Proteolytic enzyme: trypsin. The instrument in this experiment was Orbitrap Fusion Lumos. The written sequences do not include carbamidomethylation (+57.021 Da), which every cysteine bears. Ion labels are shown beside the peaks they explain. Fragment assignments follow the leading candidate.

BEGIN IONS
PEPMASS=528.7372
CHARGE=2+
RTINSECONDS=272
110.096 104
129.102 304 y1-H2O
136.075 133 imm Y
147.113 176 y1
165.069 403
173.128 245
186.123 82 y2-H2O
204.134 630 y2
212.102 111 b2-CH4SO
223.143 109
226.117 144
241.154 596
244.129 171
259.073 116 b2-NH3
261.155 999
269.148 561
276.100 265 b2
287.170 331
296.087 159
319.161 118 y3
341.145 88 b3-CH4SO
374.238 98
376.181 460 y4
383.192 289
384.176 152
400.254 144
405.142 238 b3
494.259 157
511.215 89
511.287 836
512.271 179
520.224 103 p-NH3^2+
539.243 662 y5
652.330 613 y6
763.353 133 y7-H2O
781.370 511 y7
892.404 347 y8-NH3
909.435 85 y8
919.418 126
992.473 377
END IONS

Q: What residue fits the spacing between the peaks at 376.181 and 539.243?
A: That is a gap of 163.062, so it matches tyrosine (Y) (residue mass 163.063).

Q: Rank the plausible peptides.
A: M(ox)QELYGDGK
Confidence: 0.99

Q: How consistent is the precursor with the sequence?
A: The error is +0.5 ppm relative to the theoretical m/z of 528.7370.